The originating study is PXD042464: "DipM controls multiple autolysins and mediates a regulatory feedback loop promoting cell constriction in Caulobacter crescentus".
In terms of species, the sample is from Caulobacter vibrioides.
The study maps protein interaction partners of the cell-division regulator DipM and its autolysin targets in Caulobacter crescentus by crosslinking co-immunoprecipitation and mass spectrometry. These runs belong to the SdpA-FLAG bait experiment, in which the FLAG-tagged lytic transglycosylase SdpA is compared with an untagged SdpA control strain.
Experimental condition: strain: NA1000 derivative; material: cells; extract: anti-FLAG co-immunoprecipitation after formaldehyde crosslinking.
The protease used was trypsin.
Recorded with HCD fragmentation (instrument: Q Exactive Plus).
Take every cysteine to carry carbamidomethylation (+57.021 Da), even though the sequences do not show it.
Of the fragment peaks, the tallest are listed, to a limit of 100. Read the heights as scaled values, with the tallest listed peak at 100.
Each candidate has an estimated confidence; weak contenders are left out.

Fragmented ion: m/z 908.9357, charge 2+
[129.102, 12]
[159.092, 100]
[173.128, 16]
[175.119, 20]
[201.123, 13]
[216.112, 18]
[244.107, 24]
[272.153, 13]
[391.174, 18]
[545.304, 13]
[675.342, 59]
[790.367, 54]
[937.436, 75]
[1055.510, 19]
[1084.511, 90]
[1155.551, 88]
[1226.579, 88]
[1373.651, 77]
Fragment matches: 159.092 = imm(W), 173.128 = a2, 175.119 = y1, 201.123 = b2, 216.112 = internal GW-CO, 244.107 = internal GW, 391.174 = internal GWF, 675.342 = y7, 790.367 = y8, 937.436 = y9, 1084.511 = y10, 1155.551 = y11, 1226.579 = y12, 1373.651 = y13
Possible sequences:
- SLGWFAAFFDASEAAAR - confident
Calculated mass: 1815.8580 Da; Mass error: -0.7 ppm; Explained intensity: 93%; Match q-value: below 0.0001; From protein: Lysophospholipase L2 (CCNA_01808, A0A0H3C897); Species: Caulobacter vibrioides; Observed mass: 1815.857 Da